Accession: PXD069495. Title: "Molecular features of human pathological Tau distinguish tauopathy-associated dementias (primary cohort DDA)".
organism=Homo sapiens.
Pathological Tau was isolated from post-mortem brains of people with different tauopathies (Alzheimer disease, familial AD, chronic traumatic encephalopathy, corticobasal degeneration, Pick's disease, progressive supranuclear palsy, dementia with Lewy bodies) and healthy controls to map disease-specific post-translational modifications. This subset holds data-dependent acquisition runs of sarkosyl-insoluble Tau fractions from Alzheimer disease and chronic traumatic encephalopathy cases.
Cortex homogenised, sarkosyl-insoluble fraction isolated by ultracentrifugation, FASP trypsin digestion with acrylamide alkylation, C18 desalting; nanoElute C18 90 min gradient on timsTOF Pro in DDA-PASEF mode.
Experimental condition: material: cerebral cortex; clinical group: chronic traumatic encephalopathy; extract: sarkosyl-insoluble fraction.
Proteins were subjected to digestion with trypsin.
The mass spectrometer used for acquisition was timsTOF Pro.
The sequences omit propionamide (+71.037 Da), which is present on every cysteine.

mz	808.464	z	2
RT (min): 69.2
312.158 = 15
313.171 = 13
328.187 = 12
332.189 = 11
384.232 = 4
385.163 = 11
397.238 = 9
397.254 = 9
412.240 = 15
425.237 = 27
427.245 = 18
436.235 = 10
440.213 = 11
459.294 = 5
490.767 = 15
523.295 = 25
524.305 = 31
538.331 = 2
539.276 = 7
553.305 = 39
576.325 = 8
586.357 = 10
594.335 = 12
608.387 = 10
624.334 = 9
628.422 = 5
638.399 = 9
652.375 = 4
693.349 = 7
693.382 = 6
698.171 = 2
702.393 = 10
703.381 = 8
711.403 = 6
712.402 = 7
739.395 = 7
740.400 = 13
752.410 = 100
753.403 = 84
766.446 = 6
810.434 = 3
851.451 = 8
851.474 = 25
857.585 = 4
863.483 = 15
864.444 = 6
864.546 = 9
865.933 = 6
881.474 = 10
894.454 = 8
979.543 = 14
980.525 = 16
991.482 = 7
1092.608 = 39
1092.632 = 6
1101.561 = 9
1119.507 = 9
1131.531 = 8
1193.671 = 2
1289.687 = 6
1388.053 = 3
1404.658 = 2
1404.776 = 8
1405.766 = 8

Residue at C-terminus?
Arginine [R].

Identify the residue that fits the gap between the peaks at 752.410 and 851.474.
The interval measures 99.064 and matches valine (V), residue mass 99.068.

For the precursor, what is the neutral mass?
Neutral mass: 1614.913 Da; formula: (m/z − 1.00728) × 2.

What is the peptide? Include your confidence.
VLPDVLQVSAAPPGPR, probability 99%

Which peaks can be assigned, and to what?
- 523.295: y5
- 594.335: y6
- 752.410: y8
- 851.474: y9
- 979.543: y10
- 1092.608: y11
- 702.393: y14^2+
- 425.237: b4
- 524.305: b5
- 1289.687: y13-NH3
- 693.382: y14-H2O^2+
- 312.158: PDV internal
- 328.187: DVL internal

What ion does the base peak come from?
m/z 752.410 is labelled y8, which refers to the last 8 residues (SAAPPGPR), charge 1+.

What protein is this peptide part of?
Immunoglobulin superfamily member 8 (IGSF8, Q969P0), residues 148 to 163.

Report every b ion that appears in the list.
b4 and b5.

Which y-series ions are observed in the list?
y5, y6, y8, y9, y10, y11 and y14.